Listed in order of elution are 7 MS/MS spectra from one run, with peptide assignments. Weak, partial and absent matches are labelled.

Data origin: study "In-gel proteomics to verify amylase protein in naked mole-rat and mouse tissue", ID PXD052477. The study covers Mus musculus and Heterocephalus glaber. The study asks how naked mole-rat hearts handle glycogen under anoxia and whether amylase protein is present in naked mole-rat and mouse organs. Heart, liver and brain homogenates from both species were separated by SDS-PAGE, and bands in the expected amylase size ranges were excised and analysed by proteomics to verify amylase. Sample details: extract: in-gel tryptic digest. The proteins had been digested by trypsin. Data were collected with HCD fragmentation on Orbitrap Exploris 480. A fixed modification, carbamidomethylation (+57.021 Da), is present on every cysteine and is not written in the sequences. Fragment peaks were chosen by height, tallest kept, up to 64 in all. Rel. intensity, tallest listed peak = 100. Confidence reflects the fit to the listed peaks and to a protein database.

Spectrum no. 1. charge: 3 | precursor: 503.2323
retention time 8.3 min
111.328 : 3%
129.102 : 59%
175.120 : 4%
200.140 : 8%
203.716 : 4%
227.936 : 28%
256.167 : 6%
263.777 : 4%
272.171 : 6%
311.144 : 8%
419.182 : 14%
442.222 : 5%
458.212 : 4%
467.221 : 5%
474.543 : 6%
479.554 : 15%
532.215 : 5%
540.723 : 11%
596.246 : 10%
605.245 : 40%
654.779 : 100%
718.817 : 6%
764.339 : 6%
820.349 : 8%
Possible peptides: no reliable match

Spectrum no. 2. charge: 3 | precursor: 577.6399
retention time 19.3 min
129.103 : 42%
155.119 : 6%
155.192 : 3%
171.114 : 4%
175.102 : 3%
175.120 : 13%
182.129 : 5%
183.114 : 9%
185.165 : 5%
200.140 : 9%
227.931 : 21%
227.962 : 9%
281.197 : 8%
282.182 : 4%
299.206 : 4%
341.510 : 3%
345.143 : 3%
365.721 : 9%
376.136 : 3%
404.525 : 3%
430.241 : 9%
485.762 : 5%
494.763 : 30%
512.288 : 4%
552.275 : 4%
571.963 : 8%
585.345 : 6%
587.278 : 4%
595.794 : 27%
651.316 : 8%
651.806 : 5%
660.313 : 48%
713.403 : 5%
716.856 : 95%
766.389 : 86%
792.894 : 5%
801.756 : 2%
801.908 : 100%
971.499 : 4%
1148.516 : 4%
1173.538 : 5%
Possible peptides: {"KALTGHVEEVALGLLK with an iron(III) ion in place of three protons (+52.911 Da) (unlocalised)": "weak, 40%", "KATFAQRSGPPWQEK": "very weak, 20%"}
Identified fragments (best match):
129.103 : 42% [y1-H2O]
155.119 : 6% [unknown]
155.192 : 3% [unknown]
171.114 : 4% [unknown]
175.102 : 3% [unknown]
175.120 : 13% [unknown]
182.129 : 5% [b2-H2O]
183.114 : 9% [b2-NH3]
185.165 : 5% [unknown]
200.140 : 9% [b2]
227.931 : 21% [unknown]
227.962 : 9% [unknown]
281.197 : 8% [unknown]
282.182 : 4% [unknown]
299.206 : 4% [y6-NH3++]
341.510 : 3% [unknown]
345.143 : 3% [unknown]
365.721 : 9% [unknown]
376.136 : 3% [unknown]
404.525 : 3% [unknown]
430.241 : 9% [unknown]
485.762 : 5% [unknown]
494.763 : 30% [unknown]
512.288 : 4% [unknown]
552.275 : 4% [unknown]
571.963 : 8% [precursor-NH3+++]
585.345 : 6% [unknown]
587.278 : 4% [unknown]
595.794 : 27% [unknown]
651.316 : 8% [unknown]
651.806 : 5% [unknown]
660.313 : 48% [unknown]
713.403 : 5% [unknown]
716.856 : 95% [unknown]
766.389 : 86% [y14++]
792.894 : 5% [unknown]
801.756 : 2% [unknown]
801.908 : 100% [y15++]
971.499 : 4% [unknown]
1148.516 : 4% [unknown]
1173.538 : 5% [unknown]

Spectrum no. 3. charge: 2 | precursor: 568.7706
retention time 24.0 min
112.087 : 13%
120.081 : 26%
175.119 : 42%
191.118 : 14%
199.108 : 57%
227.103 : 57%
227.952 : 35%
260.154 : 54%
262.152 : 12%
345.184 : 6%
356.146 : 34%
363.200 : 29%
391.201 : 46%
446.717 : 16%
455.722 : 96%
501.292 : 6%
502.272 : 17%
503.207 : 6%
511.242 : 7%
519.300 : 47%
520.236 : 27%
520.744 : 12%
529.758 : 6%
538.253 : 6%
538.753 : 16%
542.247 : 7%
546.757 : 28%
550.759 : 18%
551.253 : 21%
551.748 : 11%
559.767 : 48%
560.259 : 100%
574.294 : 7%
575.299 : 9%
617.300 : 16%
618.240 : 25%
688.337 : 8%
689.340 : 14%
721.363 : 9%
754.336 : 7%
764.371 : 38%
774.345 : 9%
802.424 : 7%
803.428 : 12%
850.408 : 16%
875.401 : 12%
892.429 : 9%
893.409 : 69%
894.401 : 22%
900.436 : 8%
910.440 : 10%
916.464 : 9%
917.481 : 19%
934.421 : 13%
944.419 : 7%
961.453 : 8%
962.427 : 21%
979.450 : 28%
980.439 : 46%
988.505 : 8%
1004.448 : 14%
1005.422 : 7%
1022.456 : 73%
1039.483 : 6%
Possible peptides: {"PEEFDRTSR": "very strong, 99%"}
Calculated monoisotopic mass: 1135.5258 Da
Bonds covered: 8 of 8
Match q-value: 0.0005
Identified fragments:
112.087 : 13% [immonium R-NH3]
120.081 : 26% [immonium F]
175.119 : 42% [y1]
191.118 : 14% [unknown]
199.108 : 57% [a2]
227.103 : 57% [b2]
227.952 : 35% [unknown]
260.154 : 54% [y4++]
262.152 : 12% [y2]
345.184 : 6% [y3-H2O]
356.146 : 34% [b3]
363.200 : 29% [y3]
391.201 : 46% [y6++]
446.717 : 16% [y7-H2O++]
455.722 : 96% [y7++]
501.292 : 6% [y4-H2O]
502.272 : 17% [y4-NH3]
503.207 : 6% [b4]
511.242 : 7% [y8-H2O++]
519.300 : 47% [y4]
520.236 : 27% [unknown]
520.744 : 12% [unknown]
529.758 : 6% [unknown]
538.253 : 6% [unknown]
538.753 : 16% [unknown]
542.247 : 7% [unknown]
546.757 : 28% [unknown]
550.759 : 18% [unknown]
551.253 : 21% [unknown]
551.748 : 11% [unknown]
559.767 : 48% [precursor-H2O++]
560.259 : 100% [precursor-NH3++]
574.294 : 7% [unknown]
575.299 : 9% [unknown]
617.300 : 16% [y5-NH3]
618.240 : 25% [b5]
688.337 : 8% [unknown]
689.340 : 14% [unknown]
721.363 : 9% [unknown]
754.336 : 7% [unknown]
764.371 : 38% [y6-NH3]
774.345 : 9% [b6]
802.424 : 7% [unknown]
803.428 : 12% [unknown]
850.408 : 16% [unknown]
875.401 : 12% [b7]
892.429 : 9% [y7-H2O]
893.409 : 69% [y7-NH3]
894.401 : 22% [unknown]
900.436 : 8% [unknown]
910.440 : 10% [y7]
916.464 : 9% [unknown]
917.481 : 19% [unknown]
934.421 : 13% [unknown]
944.419 : 7% [b8-H2O]
961.453 : 8% [unknown]
962.427 : 21% [b8]
979.450 : 28% [unknown]
980.439 : 46% [unknown]
988.505 : 8% [unknown]
1004.448 : 14% [unknown]
1005.422 : 7% [unknown]
1022.456 : 73% [y8-NH3]
1039.483 : 6% [y8]

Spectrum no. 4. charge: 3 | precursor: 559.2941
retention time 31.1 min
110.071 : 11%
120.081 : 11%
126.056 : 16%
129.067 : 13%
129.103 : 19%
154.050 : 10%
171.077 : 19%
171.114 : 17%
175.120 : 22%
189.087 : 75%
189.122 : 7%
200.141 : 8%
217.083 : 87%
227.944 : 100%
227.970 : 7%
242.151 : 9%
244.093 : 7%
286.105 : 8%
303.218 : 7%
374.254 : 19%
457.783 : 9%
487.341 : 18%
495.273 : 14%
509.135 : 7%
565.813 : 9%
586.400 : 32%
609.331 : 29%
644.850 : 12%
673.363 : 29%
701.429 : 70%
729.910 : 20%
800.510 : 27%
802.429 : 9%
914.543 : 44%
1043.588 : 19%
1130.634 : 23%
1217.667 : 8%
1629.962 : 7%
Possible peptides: {"SELGASSENVDVIAKR picked at isotope +1": "very strong, 99%"}
Calculated monoisotopic mass: 1673.8584 Da
Bonds covered: 14 of 15
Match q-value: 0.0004
Identified fragments:
110.071 : 11% [unknown]
120.081 : 11% [unknown]
126.056 : 16% [unknown]
129.067 : 13% [internal GA]
129.103 : 19% [unknown]
154.050 : 10% [unknown]
171.077 : 19% [unknown]
171.114 : 17% [internal LG]
175.120 : 22% [y1]
189.087 : 75% [a2]
189.122 : 7% [unknown]
200.141 : 8% [internal AK]
217.083 : 87% [b2]
227.944 : 100% [unknown]
227.970 : 7% [unknown]
242.151 : 9% [internal LGA]
244.093 : 7% [internal EN]
286.105 : 8% [unknown]
303.218 : 7% [y2]
374.254 : 19% [y3]
457.783 : 9% [y8++]
487.341 : 18% [y4]
495.273 : 14% [unknown]
509.135 : 7% [unknown]
565.813 : 9% [y10++]
586.400 : 32% [y5]
609.331 : 29% [y11++]
644.850 : 12% [y12++]
673.363 : 29% [y13++]
701.429 : 70% [y6]
729.910 : 20% [y14++]
800.510 : 27% [y7]
802.429 : 9% [unknown]
914.543 : 44% [y8]
1043.588 : 19% [y9]
1130.634 : 23% [y10]
1217.667 : 8% [y11]
1629.962 : 7% [unknown]

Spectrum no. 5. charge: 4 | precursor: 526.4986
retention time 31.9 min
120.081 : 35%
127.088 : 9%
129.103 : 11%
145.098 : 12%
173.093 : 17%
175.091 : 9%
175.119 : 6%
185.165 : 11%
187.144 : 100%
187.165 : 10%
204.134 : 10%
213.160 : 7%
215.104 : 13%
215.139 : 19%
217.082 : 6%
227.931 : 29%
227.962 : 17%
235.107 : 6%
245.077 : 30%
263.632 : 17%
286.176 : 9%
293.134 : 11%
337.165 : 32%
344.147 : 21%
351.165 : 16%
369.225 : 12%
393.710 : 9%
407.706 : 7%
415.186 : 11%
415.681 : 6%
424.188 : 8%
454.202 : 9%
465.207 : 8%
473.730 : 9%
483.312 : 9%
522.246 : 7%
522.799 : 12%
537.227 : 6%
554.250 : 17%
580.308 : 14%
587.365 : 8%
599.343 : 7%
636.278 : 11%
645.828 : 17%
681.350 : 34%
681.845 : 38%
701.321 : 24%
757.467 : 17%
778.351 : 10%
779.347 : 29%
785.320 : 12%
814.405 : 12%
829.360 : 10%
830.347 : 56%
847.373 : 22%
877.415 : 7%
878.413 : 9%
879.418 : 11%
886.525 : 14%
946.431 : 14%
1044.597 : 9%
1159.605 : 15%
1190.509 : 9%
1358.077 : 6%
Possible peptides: {"KHGCAFLVDEVQT(-18.01)GGGCTGK": "weak, 40%"}
Identified fragments:
120.081 : 35% [immonium F]
127.088 : 9% [unknown]
129.103 : 11% [y1-H2O]
145.098 : 12% [unknown]
173.093 : 17% [unknown]
175.091 : 9% [unknown]
175.119 : 6% [unknown]
185.165 : 11% [unknown]
187.144 : 100% [unknown]
187.165 : 10% [unknown]
204.134 : 10% [y2]
213.160 : 7% [unknown]
215.104 : 13% [unknown]
215.139 : 19% [unknown]
217.082 : 6% [unknown]
227.931 : 29% [unknown]
227.962 : 17% [unknown]
235.107 : 6% [unknown]
245.077 : 30% [unknown]
263.632 : 17% [unknown]
286.176 : 9% [unknown]
293.134 : 11% [unknown]
337.165 : 32% [unknown]
344.147 : 21% [internal VDE]
351.165 : 16% [b6++]
369.225 : 12% [unknown]
393.710 : 9% [unknown]
407.706 : 7% [b7++]
415.186 : 11% [y9-H2O++]
415.681 : 6% [y9-NH3++]
424.188 : 8% [y9++]
454.202 : 9% [unknown]
465.207 : 8% [y4]
473.730 : 9% [y10++]
483.312 : 9% [unknown]
522.246 : 7% [precursor-NH3++++]
522.799 : 12% [unknown]
537.227 : 6% [b5-NH3]
554.250 : 17% [b5]
580.308 : 14% [unknown]
587.365 : 8% [unknown]
599.343 : 7% [unknown]
636.278 : 11% [y7]
645.828 : 17% [unknown]
681.350 : 34% [unknown]
681.845 : 38% [unknown]
701.321 : 24% [b6]
757.467 : 17% [unknown]
778.351 : 10% [unknown]
779.347 : 29% [unknown]
785.320 : 12% [unknown]
814.405 : 12% [b7]
829.360 : 10% [y9-H2O]
830.347 : 56% [y9-NH3]
847.373 : 22% [y9]
877.415 : 7% [unknown]
878.413 : 9% [unknown]
879.418 : 11% [unknown]
886.525 : 14% [unknown]
946.431 : 14% [y10]
1044.597 : 9% [unknown]
1159.605 : 15% [unknown]
1190.509 : 9% [y12]
1358.077 : 6% [unknown]

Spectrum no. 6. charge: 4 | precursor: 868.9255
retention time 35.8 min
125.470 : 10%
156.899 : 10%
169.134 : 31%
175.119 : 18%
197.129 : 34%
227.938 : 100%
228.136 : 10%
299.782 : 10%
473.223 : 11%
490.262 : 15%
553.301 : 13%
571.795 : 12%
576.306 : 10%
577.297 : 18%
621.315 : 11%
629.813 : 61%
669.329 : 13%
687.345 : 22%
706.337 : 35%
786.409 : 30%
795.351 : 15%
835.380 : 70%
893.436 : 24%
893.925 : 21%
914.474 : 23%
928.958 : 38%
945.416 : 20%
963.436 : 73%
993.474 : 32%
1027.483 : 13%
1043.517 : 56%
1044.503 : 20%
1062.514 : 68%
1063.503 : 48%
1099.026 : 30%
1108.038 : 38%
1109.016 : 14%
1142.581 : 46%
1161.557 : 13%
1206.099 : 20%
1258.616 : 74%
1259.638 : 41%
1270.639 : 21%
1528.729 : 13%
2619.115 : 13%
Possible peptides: {"RGTVEGSVQEVQEEKEAEASAPVVQEESSIN(+0.98)R": "strong, 95%"}
Calculated monoisotopic mass: 3471.6601 Da
Bonds covered: 19 of 31
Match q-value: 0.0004
Identified fragments:
125.470 : 10% [unknown]
156.899 : 10% [unknown]
169.134 : 31% [internal PV-CO]
175.119 : 18% [y1]
197.129 : 34% [internal PV]
227.938 : 100% [unknown]
228.136 : 10% [internal VQ]
299.782 : 10% [unknown]
473.223 : 11% [y8-H2O++]
490.262 : 15% [y4]
553.301 : 13% [internal PVVQE]
571.795 : 12% [b11++]
576.306 : 10% [unknown]
577.297 : 18% [y5]
621.315 : 11% [y11-NH3++]
629.813 : 61% [y11++]
669.329 : 13% [b7-H2O]
687.345 : 22% [b7]
706.337 : 35% [y6]
786.409 : 30% [b8]
795.351 : 15% [unknown]
835.380 : 70% [y7]
893.436 : 24% [b16++]
893.925 : 21% [unknown]
914.474 : 23% [b9]
928.958 : 38% [b17++]
945.416 : 20% [y8-H2O]
963.436 : 73% [y8]
993.474 : 32% [b18++]
1027.483 : 13% [unknown]
1043.517 : 56% [b10]
1044.503 : 20% [y9-H2O]
1062.514 : 68% [y9]
1063.503 : 48% [b20-H2O++]
1099.026 : 30% [b21-H2O++]
1108.038 : 38% [b21++]
1109.016 : 14% [unknown]
1142.581 : 46% [b11]
1161.557 : 13% [y10]
1206.099 : 20% [b23++]
1258.616 : 74% [y11]
1259.638 : 41% [unknown]
1270.639 : 21% [b12]
1528.729 : 13% [b14]
2619.115 : 13% [unknown]

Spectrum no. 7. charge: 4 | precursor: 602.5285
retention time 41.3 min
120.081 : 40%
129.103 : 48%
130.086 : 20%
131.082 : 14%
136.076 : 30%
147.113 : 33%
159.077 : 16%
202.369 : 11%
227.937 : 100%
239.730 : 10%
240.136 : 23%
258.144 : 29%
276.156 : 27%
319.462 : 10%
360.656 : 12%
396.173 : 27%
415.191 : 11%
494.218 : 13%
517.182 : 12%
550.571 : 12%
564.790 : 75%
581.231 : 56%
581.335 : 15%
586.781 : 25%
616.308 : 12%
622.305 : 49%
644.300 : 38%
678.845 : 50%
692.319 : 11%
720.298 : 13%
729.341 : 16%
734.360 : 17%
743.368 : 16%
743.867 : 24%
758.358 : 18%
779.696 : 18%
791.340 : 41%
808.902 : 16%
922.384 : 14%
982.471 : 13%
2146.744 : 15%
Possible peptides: {"ASERAEM(+15.99)MELN(+0.98)DRFASYIEK": "strong, 90%"}
Calculated monoisotopic mass: 2406.0832 Da
Bonds covered: 9 of 19
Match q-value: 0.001
Identified fragments:
120.081 : 40% [immonium F]
129.103 : 48% [y1-H2O]
130.086 : 20% [y1-NH3]
131.082 : 14% [a2]
136.076 : 30% [immonium Y]
147.113 : 33% [y1]
159.077 : 16% [b2]
202.369 : 11% [unknown]
227.937 : 100% [unknown]
239.730 : 10% [unknown]
240.136 : 23% [unknown]
258.144 : 29% [y2-H2O]
276.156 : 27% [y2]
319.462 : 10% [unknown]
360.656 : 12% [unknown]
396.173 : 27% [b7++]
415.191 : 11% [unknown]
494.218 : 13% [unknown]
517.182 : 12% [unknown]
550.571 : 12% [unknown]
564.790 : 75% [y9++]
581.231 : 56% [unknown]
581.335 : 15% [unknown]
586.781 : 25% [unknown]
616.308 : 12% [a6]
622.305 : 49% [y10++]
644.300 : 38% [b6]
678.845 : 50% [y11++]
692.319 : 11% [unknown]
720.298 : 13% [unknown]
729.341 : 16% [unknown]
734.360 : 17% [y12-H2O++]
743.368 : 16% [y12++]
743.867 : 24% [y12++ 13C]
758.358 : 18% [unknown]
779.696 : 18% [unknown]
791.340 : 41% [b7]
808.902 : 16% [unknown]
922.384 : 14% [b8]
982.471 : 13% [unknown]
2146.744 : 15% [unknown]